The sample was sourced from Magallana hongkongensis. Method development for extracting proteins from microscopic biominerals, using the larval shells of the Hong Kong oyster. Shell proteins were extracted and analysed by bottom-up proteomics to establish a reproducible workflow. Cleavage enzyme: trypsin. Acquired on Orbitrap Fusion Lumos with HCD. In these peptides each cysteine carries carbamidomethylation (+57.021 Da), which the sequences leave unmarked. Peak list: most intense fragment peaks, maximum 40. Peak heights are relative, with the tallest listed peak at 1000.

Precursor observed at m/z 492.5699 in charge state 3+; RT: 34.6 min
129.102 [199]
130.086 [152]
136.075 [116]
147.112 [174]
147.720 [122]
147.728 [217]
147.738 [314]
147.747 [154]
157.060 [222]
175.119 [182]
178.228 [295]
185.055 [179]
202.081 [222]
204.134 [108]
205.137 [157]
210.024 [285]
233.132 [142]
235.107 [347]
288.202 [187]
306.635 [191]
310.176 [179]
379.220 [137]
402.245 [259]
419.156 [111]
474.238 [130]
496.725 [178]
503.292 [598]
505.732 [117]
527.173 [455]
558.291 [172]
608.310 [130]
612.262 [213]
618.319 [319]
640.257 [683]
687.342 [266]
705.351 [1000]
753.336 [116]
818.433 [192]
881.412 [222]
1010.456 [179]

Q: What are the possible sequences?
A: EMM(ox)HLLSDTNIR [probable]; else EM(ox)MHLLSDTNIR [outside chance]
The fragments leave the site open.

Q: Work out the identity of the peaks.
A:
175.12: y1
288.20: y2
402.25: y3
503.29: y4
618.32: y5
705.35: y6
818.43: y7
608.31: y10^2+
687.34: y6-H2O
527.17: b4-H2O
640.26: b5-H2O
753.34: b6-H2O
1010.46: b9-CH4SO

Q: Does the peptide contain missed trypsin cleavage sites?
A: None.